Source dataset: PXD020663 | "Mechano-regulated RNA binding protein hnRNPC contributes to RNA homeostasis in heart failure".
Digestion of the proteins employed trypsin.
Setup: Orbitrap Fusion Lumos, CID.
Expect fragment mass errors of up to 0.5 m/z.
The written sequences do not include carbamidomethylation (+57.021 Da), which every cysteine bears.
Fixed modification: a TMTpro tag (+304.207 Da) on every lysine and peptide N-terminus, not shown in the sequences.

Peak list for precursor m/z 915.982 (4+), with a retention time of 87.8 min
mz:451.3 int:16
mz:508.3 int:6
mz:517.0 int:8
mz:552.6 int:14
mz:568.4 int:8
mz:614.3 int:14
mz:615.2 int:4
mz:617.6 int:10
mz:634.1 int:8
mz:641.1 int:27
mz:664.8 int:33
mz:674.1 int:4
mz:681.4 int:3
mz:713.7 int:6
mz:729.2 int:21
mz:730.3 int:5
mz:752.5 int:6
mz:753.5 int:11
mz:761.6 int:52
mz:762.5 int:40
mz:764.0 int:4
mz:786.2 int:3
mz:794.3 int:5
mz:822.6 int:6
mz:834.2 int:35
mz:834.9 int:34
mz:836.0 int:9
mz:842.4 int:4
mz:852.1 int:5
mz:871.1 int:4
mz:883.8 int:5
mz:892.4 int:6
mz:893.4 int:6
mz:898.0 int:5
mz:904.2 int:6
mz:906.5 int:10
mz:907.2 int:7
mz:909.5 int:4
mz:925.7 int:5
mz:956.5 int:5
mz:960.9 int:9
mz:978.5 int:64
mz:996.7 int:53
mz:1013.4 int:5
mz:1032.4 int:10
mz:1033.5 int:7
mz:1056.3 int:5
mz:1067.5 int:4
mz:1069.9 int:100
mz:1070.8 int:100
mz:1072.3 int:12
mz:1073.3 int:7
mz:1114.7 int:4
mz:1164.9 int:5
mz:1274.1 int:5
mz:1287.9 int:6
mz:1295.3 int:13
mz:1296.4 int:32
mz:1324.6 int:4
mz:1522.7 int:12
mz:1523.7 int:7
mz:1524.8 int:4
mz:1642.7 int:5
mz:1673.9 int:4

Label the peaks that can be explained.
451.3 [y1] | 614.3 [y2] | 729.2 [y3] | 842.4 [y4] | 956.5 [y5] | 1013.4 [y6] | 1114.7 [y7] | 1522.7 [y11] | 871.1 [y13++] | 906.5 [y14++] | 1070.8 [y23+++] | 852.1 [b9++] | 960.9 [b11++] | 996.7 [b12++] | 1069.9 [b13++] | 1274.1 [b17++] | 1324.6 [b18++] | 664.8 [b6++ or y9++] | 615.2 [y2 13C] | 730.3 [y3 13C] | 1523.7 [y11 13C]

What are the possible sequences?
FSKEEVDQMFAAFPPDVTGNLDYK, very strong, 99%

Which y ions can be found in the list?
y1, y2, y3, y4, y5, y6, y7, y11, y13, y14 and y23.